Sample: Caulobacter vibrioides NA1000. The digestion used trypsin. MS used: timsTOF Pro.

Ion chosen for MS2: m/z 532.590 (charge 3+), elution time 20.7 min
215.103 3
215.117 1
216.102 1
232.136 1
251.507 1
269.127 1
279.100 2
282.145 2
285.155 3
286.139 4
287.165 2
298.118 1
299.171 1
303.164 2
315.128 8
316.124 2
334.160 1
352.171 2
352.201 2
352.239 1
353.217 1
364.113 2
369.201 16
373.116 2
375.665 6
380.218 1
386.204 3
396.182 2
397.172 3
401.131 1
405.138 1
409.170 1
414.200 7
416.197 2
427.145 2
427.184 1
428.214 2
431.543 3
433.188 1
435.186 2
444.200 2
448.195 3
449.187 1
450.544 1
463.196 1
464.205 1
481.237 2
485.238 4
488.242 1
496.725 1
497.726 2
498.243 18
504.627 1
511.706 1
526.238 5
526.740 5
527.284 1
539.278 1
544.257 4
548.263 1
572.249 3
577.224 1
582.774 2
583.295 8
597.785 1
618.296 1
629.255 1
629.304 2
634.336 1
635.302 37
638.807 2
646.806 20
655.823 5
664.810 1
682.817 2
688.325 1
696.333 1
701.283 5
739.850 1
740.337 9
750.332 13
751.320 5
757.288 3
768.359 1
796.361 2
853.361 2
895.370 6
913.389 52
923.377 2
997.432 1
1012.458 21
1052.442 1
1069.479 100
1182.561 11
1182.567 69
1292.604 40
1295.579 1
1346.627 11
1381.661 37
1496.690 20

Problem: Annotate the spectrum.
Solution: y3 +HGR at 369.201, y4 +E at 498.243, y5 +H at 635.302, y6 +D at 750.332, y6^2+ at 375.665, y7 +Y at 913.389, y8 +V at 1012.458, y9 +G at 1069.479, y10 +I at 1182.567, y11^2+ +Q at 655.823, y12 +A at 1381.661, y13 +D at 1496.690, b2 +VD at 215.103, b3 +A at 286.139, b4 +Q at 414.200, b5 +I at 527.284, b12^2+ at 682.817, y2-17 at 215.117, y3-17 at 352.171, y7-18 at 895.370, y7-18^2+ at 448.195, y8-18^2+ at 497.726, y9-18^2+ at 526.238, y10-18^2+ at 582.774, y11-18 at 1292.604, y11-18^2+ at 646.806, y13-18^2+ at 739.850, y13-17^2+ at 740.337, b4-17 at 397.172, b12-18 at 1346.627, a4 at 386.204, int(YD) at 279.100, int(QIG) at 299.171, int(DAQ) at 315.128, int(DAQI) at 428.214, int(GVYD) at 435.186, y9-18^2+ iso1 at 526.740

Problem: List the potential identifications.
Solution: VDAQIGVYDHEHGR
P(correct): 0.99
Other contenders: n/a

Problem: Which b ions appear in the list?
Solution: b2, b3, b4, b5 and b12.

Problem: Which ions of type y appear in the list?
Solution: y3, y4, y5, y6, y7, y8, y9, y10, y11, y12 and y13.

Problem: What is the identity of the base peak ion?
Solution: The identity of the m/z 1069.479 peak is y9: the last 9 residues (GVYDHEHGR), charge 1+.